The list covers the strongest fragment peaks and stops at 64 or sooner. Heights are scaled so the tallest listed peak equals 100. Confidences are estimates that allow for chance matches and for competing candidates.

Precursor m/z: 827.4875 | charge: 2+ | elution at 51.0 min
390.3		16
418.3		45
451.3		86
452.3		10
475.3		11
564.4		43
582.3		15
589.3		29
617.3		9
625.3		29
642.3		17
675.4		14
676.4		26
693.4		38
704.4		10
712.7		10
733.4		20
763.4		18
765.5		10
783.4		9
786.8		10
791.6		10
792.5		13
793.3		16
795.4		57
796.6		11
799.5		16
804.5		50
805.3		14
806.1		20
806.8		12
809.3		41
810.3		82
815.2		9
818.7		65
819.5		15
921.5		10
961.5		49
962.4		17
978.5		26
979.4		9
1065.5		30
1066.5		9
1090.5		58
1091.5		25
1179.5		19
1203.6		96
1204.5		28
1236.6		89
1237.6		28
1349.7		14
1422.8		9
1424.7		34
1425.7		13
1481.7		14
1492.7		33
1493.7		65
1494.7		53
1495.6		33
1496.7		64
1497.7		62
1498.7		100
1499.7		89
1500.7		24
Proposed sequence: [TMTpro]-IGNSGVEEIK[TMTpro]
Confidence in the match: near certain
Runners-up: none found
Modified residues: a TMTpro tag on the N-terminus and a TMTpro tag on K10
Mass error: +0.6 ppm
Intensity explained: 47%
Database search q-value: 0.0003
From protein: Serine/threonine-protein kinase 38-like (STK38L, Q9Y2H1)
Location: 369-378
Organism: Homo sapiens
Precursor neutral mass: 1652.960 Da
Ions assigned:
390.3		16 a1
418.3		45 b1
451.3		86 y1
452.3		10 y1 13C
475.3		11 b2
564.4		43 y2
582.3		15 ?
589.3		29 b3
617.3		9 ?
625.3		29 ?
642.3		17 ?
675.4		14 y3-H2O
676.4		26 b4
693.4		38 y3
704.4		10 ?
712.7		10 ?
733.4		20 b5
763.4		18 ?
765.5		10 ?
783.4		9 ?
786.8		10 ?
791.6		10 ?
792.5		13 ?
793.3		16 ?
795.4		57 ?
796.6		11 ?
799.5		16 ?
804.5		50 y4-H2O or a6
805.3		14 ?
806.1		20 ?
806.8		12 ?
809.3		41 ?
810.3		82 ?
815.2		9 ?
818.7		65 p-H2O++
819.5		15 ?
921.5		10 y5
961.5		49 b7
962.4		17 b7 13C
978.5		26 y6
979.4		9 y6 13C
1065.5		30 y7
1066.5		9 y7 13C
1090.5		58 b8
1091.5		25 b8 13C
1179.5		19 y8
1203.6		96 b9
1204.5		28 b9 13C
1236.6		89 y9
1237.6		28 y9 13C
1349.7		14 ?
1422.8		9 ?
1424.7		34 ?
1425.7		13 ?
1481.7		14 ?
1492.7		33 ?
1493.7		65 ?
1494.7		53 ?
1495.6		33 ?
1496.7		64 ?
1497.7		62 ?
1498.7		100 ?
1499.7		89 ?
1500.7		24 ?

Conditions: The sample under study is from Homo sapiens. Sample conditions: material: retina (macular punch inferior to fovea); mixed in multiplex: post-mortem interval 12 h and 18 h, 7 donors; fraction: high pH fraction 23% acetonitrile. The digestion used trypsin. The instrument in this experiment was Orbitrap Eclipse; ions were fragmented by CID. Fragment m/z values are accurate only to about 0.5.